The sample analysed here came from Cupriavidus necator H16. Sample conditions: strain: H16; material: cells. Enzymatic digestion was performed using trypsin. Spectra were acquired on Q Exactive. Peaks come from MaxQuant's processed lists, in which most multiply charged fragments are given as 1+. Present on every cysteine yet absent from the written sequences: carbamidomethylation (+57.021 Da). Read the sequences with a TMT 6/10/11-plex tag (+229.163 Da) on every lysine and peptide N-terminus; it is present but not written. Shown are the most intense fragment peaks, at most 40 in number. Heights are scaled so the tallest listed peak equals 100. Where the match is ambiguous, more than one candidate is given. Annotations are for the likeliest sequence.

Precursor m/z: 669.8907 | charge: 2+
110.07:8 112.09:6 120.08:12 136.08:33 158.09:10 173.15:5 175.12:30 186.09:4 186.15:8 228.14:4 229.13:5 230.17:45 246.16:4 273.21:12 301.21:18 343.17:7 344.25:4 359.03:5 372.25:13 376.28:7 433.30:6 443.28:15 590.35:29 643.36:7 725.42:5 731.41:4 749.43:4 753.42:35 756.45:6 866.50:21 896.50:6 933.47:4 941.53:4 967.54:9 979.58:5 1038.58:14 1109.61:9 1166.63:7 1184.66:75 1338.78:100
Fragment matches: 112.09 is imm. R-NH3; 120.08 is imm. F; 136.08 is imm. Y; 158.09 is y_1-NH3; 175.12 is y_1; 186.09 is internal NA; 228.14 is internal LN; 229.13 is y_2-NH3; 230.17 is cleaved tag; 246.16 is y_2; 273.21 is a_1; 301.21 is b_1; 343.17 is y_3-NH3; 344.25 is a_2; 372.25 is b_2; 443.28 is b_3; 590.35 is b_4; 725.42 is a_5; 749.43 is y_6; 753.42 is b_5; 866.50 is b_6; 896.50 is y_7; 967.54 is y_8; 979.58 is b_7; 1038.58 is y_9; 1338.78 is p
Putative IDs: {"AAAFYLLNAR": "99%"}
Modifications: only the fixed ones
Elemental formula: C60[13C]4H100N15[15N]O15
Share of listed intensity explained: 74%
Cleavages seen: 9 of 9
Neutral mass: 1337.767 Da
Termini: one end was not made by the enzyme
Stretches of unproven order: none